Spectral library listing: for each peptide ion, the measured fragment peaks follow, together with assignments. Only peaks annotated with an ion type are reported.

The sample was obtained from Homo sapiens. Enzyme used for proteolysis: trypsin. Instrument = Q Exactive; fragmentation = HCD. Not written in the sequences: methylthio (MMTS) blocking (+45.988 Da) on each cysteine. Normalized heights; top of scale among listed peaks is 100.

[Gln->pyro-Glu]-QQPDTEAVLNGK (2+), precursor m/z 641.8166
101.071; 16.6 (imm(Q)),
102.055; 12.2 (imm(E)),
129.102; 47.6 (y1-H2O+),
130.086; 14.8 (y1-NH3+),
147.113; 33.2 (y1+),
185.092; 27.4 (internal-PD-CO),
186.124; 11.2 (y2-H2O+),
187.107; 14.6 (y2-NH3+),
204.134; 52.0 (y2+),
212.103; 24.2 (a2+),
213.087; 92.2 (internal-PD),
217.082; 9.9 (internal-DT),
240.097; 50.5 (b2+),
296.124; 28.7 (internal-PDT-H2O),
301.150; 18.2 (y3-NH3+),
314.135; 51.7 (internal-PDT),
318.177; 59.8 (y3+),
414.234; 17.0 (y4-NH3+),
431.261; 69.4 (y4+),
443.178; 23.2 (internal-PDTE),
513.266; 65.7 (y10-H2O++),
522.271; 100.0 (y10++),
530.330; 37.7 (y5+),
535.213; 11.1 (b5-H2O+),
553.221; 9.6 (b5+),
601.366; 54.4 (y6+),
613.282; 16.4 (internal-PDTEAV),
664.253; 15.4 (b6-H2O+),
730.407; 33.6 (y7+),
753.301; 9.8 (b7+),
831.459; 51.9 (y8+),
946.481; 35.4 (y9+),
1043.535; 32.2 (y10+)
How sure: near certain, 99%

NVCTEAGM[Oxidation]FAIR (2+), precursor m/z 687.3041
120.081; 10.2 (imm(F)),
158.093; 1.9 (y1-NH3+),
175.119; 16.0 (y1+),
186.123; 100.0 (a2+),
197.092; 1.5 (b2-NH3+),
214.118; 32.9 (b2+),
233.041; 2.6 (internal-CT-H2O),
251.050; 2.5 (internal-CT),
288.203; 2.6 (y2+),
363.114; 7.3 (b3+),
506.305; 6.9 (y4+),
646.362; 10.3 (y6-CH4SO+),
710.363; 11.6 (y6+),
717.403; 19.0 (y7-CH4SO+),
781.399; 18.4 (y7+),
846.444; 12.7 (y8-CH4SO+),
910.439; 9.3 (y8+),
947.492; 16.5 (y9-CH4SO+),
1011.493; 10.5 (y9+),
1096.487; 47.9 (y10-CH4SO+),
1160.491; 21.5 (y10+)
How sure: near certain, 99%